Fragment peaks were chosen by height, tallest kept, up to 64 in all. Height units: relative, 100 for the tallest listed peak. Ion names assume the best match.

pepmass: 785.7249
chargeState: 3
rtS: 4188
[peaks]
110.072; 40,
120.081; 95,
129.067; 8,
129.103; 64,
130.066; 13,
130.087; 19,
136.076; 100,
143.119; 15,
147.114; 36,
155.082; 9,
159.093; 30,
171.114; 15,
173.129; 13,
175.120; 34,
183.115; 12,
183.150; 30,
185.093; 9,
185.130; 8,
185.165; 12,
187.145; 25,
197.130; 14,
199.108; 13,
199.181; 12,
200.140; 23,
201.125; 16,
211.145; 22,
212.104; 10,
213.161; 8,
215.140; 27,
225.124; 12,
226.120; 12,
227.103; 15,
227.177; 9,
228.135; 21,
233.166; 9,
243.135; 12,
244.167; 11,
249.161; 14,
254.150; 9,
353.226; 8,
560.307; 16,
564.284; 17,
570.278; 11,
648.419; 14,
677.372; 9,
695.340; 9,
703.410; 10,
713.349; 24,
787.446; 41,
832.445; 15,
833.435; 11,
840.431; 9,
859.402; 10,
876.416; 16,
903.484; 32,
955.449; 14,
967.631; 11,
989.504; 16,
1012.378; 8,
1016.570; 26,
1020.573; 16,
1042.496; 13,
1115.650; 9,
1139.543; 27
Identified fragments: 136.076 (imm. Y), 129.103 (y1-H2O), 147.114 (y1), 1139.543 (y10), 713.349 (b7), 130.087 (y1-NH3), 564.284 (y5), 876.416 (b8), 989.504 (b9), 171.114 (a2), 955.449 (y8), 199.108 (b2), 1042.496 (y9), 570.278 (y10++), 859.402 (b8-NH3), 677.372 (y6), 840.431 (y7), 695.340 (b7-H2O)
Candidate: TPTEVNAYLINPSDYISAMQK
Match confidence: 0.99
Elemental formula: C104H163N25O35S
Share of listed intensity explained: 34%
Residues the ladder does not order: T1-P2, T3-A7, I10-N11, S17-Q20

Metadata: For digestion, trypsin was used. Fragmentation was done with HCD.